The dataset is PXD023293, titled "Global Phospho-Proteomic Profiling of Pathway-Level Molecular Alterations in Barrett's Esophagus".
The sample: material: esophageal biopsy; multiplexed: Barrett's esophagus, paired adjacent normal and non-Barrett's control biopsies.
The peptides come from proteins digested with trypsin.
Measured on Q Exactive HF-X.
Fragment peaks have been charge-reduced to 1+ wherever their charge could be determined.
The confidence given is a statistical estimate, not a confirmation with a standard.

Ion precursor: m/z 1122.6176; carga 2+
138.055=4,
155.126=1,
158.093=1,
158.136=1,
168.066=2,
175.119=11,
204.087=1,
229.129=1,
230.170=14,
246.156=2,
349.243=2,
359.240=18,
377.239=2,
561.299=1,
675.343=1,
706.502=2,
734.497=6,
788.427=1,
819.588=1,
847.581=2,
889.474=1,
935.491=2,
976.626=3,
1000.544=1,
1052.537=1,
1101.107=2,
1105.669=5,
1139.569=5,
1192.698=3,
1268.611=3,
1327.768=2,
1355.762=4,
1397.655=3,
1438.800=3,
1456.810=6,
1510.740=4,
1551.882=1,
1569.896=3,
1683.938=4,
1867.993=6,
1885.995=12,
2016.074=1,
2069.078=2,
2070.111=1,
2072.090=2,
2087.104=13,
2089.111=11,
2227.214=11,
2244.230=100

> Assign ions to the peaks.
175.12 y1 +R, 246.16 y2 +A, 359.24 y3 +L, 561.30 y5 +SD, 675.34 y6 +N, 788.43 y7 +L, 889.47 y8 +T, 1052.54 y9 +Y, 1139.57 y10 +S, 1268.61 y11 +E, 1397.66 y12 +E, 1510.74 y13 +L, 1867.99 y14 +K[TMT6plex], 377.24 b1 +[TMT6plex]-F, 734.50 b2 +K[TMT6plex], 847.58 b3 +L, 976.63 b4 +E, 1105.67 b5 +E, 1192.70 b6 +S, 1355.76 b7 +Y, 1456.81 b8 +T, 1569.90 b9 +L, 1683.94 b10 +N, 1886.00 b12 +SD, 2070.11 b14 +LA, 158.09 y1-NH3, 229.13 y2-NH3, 1438.80 b8-H2O, 1551.88 b9-H2O, 349.24 a1, 706.50 a2, 819.59 a3, 1327.77 a7, 2244.23 prec, 230.17 tag ion

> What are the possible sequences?
[TMT6plex]-FK[TMT6plex]LEESYTLNSDLAR (secure)